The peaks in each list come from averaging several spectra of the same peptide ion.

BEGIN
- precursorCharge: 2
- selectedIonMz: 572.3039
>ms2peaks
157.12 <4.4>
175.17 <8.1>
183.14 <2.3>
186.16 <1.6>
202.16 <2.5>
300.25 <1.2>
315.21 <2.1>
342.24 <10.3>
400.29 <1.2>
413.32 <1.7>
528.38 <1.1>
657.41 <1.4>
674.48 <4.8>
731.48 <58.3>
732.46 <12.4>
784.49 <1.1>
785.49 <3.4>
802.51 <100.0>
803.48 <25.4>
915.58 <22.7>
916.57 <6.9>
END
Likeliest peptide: DLIAGQEIER
How sure: 99%
Modified residues: none
Elemental formula: C48H82N14O18
Monoisotopic mass: 1142.5932 Da
Backbone bonds with an ion: 5 of 9
Residues the ladder does not order: D1-L2, Q6-E9
Peak annotations: 175.17 (y1), 674.48 (y5), 731.48 (y6), 802.51 (y7), 915.58 (y8), 342.24 (b3), 413.32 (b4), 157.12 (y1-H2O), 400.29 (y3-NH3), 528.38 (y4-H2O), 657.41 (y5-NH3), 784.49 (y7-H2O), 785.49 (y7-NH3), 732.46 (y6 M+1), 803.48 (y7 M+1), 916.57 (y8 M+1)

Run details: Organism of origin: Zea mays. The fragments were produced by HCD. MS2 resolution: low (0.5 m/z tolerance).